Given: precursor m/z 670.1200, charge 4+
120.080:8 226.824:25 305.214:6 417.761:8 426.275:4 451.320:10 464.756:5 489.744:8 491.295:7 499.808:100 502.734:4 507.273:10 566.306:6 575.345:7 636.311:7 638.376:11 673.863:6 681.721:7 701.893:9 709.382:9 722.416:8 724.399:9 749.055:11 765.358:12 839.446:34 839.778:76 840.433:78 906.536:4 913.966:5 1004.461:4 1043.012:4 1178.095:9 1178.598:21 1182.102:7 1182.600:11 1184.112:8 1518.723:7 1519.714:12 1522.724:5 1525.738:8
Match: (tmtpro)-SDEEGRALLAAFDFPFRK(tmtpro)
Match probability: 99%
PTMs: a TMTpro tag on the N-terminus and a TMTpro tag on K18
Calculated monoisotopic mass: 2676.4521 Da
Precursor mass error: -0.4 ppm
Share of listed intensity explained: 52%
Backbone bonds with an ion: 10 of 17
Order taken from the database: S1-D2, G5-R6, A7-L9, F12-D13, P15-R17
Ions assigned: y1+ = 451.32; y4++ = 426.28; y5++ = 499.81; y9++ = 701.89; y14+++ = 638.38; y16+++ = 724.40; b2+ = 507.27; b3+ = 636.31; b4+ = 765.36; b6++ = 489.74; b10++ = 673.86; b11++ = 709.38; b13++ = 840.43; b14++ = 913.97; y4-NH3++ = 417.76; y5-NH3++ = 491.30; F immonium = 120.08; cleaved tag = 305.21

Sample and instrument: Peptides were produced with trypsin as the protease. Tandem mass spectra were obtained on Orbitrap Fusion Lumos.